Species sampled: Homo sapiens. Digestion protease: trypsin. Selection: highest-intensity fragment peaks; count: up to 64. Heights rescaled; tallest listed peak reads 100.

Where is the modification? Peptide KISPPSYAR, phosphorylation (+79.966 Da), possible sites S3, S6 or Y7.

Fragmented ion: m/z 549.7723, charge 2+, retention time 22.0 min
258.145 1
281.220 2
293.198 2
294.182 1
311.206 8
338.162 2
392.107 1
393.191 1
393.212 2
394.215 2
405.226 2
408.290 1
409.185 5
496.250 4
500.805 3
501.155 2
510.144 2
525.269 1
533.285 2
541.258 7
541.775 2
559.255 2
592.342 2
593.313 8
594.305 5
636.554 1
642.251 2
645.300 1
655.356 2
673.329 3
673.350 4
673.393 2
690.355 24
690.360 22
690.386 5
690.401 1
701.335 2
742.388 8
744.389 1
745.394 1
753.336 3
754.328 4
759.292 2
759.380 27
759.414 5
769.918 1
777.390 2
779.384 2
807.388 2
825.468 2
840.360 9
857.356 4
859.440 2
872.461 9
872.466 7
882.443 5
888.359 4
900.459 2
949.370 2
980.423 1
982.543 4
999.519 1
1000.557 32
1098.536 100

The modification is on S3: KIS(ph)PPSYAR. A fit to b3 at 409.185, y5 at 593.313 and y6 at 690.355 is obtained with S3 and not with S6. Agreement with b3 at 409.185, y5 at 593.313 and y6 at 690.355 is found for S3 but not for Y7.

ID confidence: 99%
Ions assigned:
- b3-H3PO4, 311.206
- b3, 409.185
- y4, 496.250
- precursor-NH3++, 541.258
- b6-H3PO4, 592.342
- y5, 593.313
- y6-NH3, 673.329
- y6, 690.355
- y7-H3PO4, 759.380
- y7, 857.356
- y8-H3PO4, 872.461
- precursor, 1098.536